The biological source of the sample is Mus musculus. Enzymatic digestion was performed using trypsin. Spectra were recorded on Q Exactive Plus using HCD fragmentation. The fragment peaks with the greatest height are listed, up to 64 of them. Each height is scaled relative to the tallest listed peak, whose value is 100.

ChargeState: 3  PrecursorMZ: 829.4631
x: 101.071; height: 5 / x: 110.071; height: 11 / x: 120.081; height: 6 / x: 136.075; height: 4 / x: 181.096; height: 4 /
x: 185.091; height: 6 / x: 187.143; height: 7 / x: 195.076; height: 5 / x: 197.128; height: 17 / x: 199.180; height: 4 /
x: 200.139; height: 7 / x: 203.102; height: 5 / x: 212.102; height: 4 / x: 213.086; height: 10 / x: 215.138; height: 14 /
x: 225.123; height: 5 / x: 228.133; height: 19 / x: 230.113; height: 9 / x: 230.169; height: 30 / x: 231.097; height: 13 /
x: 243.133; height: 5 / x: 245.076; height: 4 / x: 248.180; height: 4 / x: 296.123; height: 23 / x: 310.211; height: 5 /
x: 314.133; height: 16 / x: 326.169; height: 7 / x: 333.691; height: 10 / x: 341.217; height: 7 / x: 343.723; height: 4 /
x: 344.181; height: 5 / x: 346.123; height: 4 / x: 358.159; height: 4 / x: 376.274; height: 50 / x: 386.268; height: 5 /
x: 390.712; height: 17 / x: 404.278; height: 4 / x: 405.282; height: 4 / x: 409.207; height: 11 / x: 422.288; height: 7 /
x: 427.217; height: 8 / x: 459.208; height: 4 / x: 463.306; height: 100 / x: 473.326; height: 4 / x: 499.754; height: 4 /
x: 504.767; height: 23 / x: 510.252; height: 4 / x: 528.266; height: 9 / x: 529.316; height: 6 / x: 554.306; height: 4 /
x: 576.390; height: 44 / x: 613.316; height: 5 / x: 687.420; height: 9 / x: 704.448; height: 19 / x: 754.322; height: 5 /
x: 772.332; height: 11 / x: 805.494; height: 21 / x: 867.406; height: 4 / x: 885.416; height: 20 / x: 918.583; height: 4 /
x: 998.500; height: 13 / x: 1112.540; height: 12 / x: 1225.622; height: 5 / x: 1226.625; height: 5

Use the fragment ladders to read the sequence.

Precursor m/z 829.4631, charge 3+, neutral mass 2485.367 Da.

y-ion ladder, read starting at the C-terminus, from H2O plus a proton (19.018):
y1 376.274: +357.256 = K(+229.16)
y2 463.306: +87.032 = S
y3 576.390: +113.084 = L/I
y4 704.448: +128.058 = Q
y5 805.494: +101.046 = T
y6 918.583: +113.089 = L/I
MH+ exceeds the last y ion by 1567.79, corresponding to a stretch of undetermined residues

From the N-terminus, the b series, with one proton (1.007) as its origin:
b2 213.086: +212.079 = a gap, perhaps D + P
b3 314.133: +101.047 = T
b4 427.217: +113.084 = L/I
b5 528.266: +101.049 = T
b7 772.332: +244.066 = a gap, perhaps D + E
b8 885.416: +113.084 = L/I
b9 998.500: +113.084 = L/I
b10 1112.540: +114.040 = N
b11 1225.622: +113.082 = L/I

Across the two ladders, b 1225.622 to the complement of y 918.583: 343.18 = a stretch of undetermined residues

Partial sequence: (212.079 Da)TLT(244.066 Da)LLNL(343.18 Da)LTQLSK(tmt). Leu and Ile weigh the same, so both are written L.

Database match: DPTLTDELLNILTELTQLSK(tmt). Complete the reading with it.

DP accounts for the 212.079 gap (calc. 212.080).
DE accounts for the 244.066 gap (calc. 244.070).
LTE accounts for the 343.18 gap (calc. 343.174).
The peptide's calculated mass is 2485.373 Da.

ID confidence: 0.99
Explained peaks:
- immonium Q, 101.07
- a2, 185.09
- int TL-CO, 187.14
- b2-H2O, 195.08
- int TL-H2O, 197.13
- int LN-CO, 200.14
- int TE-CO, 203.10
- int TQ-H2O, 212.10
- b2, 213.09
- int TL, 215.14
- int EL-H2O, 225.12
- int LN, 228.13
- int TQ, 230.11
- cleaved tag, 230.17
- int TE, 231.10
- int EL, 243.13
- int DE, 245.08
- b3-H2O, 296.12
- b3, 314.13
- int LTE-H2O, 326.17
- int LLN, 341.22
- y4-H2O^2+, 343.72
- int LTE, 344.18
- int TDE, 346.12
- int DEL, 358.16
- y1, 376.27
- b4-H2O, 409.21
- b4, 427.22
- int LTDE, 459.21
- y2, 463.31
- b5-H2O, 510.25
- b5, 528.27
- y3, 576.39
- y4-NH3, 687.42
- y4, 704.45
- b7-H2O, 754.32
- b7, 772.33
- y5, 805.49
- b8-H2O, 867.41
- b8, 885.42
- y6, 918.58
- b9, 998.50
- b10, 1112.54
- b11, 1225.62
- b11 13C, 1226.63